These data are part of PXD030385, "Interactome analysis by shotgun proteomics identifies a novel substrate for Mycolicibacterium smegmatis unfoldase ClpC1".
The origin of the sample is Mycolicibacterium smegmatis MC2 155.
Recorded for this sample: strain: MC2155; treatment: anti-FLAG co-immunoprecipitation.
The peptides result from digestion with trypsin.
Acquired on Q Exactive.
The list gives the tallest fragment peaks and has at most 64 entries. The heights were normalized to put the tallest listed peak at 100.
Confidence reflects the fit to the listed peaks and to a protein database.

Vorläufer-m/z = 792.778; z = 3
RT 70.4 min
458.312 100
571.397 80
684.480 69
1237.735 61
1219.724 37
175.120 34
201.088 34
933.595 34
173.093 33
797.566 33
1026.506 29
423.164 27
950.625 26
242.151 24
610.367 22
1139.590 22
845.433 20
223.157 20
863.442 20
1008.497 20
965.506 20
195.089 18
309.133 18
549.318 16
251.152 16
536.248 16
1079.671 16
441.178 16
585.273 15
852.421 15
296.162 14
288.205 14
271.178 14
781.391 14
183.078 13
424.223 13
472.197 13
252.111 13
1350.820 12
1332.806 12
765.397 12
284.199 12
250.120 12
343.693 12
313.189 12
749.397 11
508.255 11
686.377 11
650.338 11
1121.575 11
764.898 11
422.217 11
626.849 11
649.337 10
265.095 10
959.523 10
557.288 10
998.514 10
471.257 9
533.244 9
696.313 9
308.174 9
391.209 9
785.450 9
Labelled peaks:
mz,ion
175.120,y1
288.205,y2
458.312,y4
571.397,y5
684.480,y6
797.566,y7
950.625,y8
1079.671,y9
1237.735,y11
1350.820,y12
201.088,b2
749.397,b7
863.442,b8
1026.506,b9
1139.590,b10
649.337,b12++
271.178,y2-NH3
933.595,y8-NH3
1219.724,y11-H2O
610.367,y11-H2O++
1332.806,y12-H2O
183.078,b2-H2O
296.162,b3-H2O
424.223,b4-H2O
845.433,b8-H2O
1008.497,b9-H2O
1121.575,b10-H2O
173.093,a2
998.514,a9
195.089,internal GH
242.151,internal LQ
252.111,internal HN
284.199,internal LLG
308.174,internal LGH
309.133,internal GHN
313.189,internal ALQ
422.217,internal LGHN
441.178,internal GTEH(+15.99)
472.197,internal GHNY
Leading candidate: EALQLGHNYIGTEH(+15.99)ILLGLIR
Match confidence: 90%
Modifications: oxidation on H14
Elemental formula: C107H174N30O31
Monoisotopic mass: 2375.2961 Da
Share of listed intensity explained: 75%
Bonds covered: 13 of 20
Precursor neutral mass: 2375.312 Da